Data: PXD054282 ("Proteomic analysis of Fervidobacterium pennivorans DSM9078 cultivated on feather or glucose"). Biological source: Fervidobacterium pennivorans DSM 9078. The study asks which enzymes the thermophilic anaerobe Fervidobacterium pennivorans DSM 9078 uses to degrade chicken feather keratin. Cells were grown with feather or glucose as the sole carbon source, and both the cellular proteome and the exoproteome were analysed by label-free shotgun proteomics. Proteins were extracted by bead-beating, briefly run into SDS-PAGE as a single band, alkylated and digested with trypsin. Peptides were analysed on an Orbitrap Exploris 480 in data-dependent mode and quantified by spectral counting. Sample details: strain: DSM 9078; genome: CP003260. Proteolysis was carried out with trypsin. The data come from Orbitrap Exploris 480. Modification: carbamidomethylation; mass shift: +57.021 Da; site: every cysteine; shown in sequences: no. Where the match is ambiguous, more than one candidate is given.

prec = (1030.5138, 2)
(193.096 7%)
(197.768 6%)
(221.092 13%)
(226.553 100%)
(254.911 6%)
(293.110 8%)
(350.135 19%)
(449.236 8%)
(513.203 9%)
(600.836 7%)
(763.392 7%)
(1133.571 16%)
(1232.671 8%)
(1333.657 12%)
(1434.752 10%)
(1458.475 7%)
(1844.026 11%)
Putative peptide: GYEYITTVEQLNTVQSSK, 0.90
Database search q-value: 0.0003; Protein's organism: Fervidobacterium pennivorans
Labelled peaks: b3 350.14 | y10 1133.57 | b2 221.09 | y13 1434.75 | b4 513.20 | y11 1232.67 | y4 449.24 | a2 193.10 | y7 763.39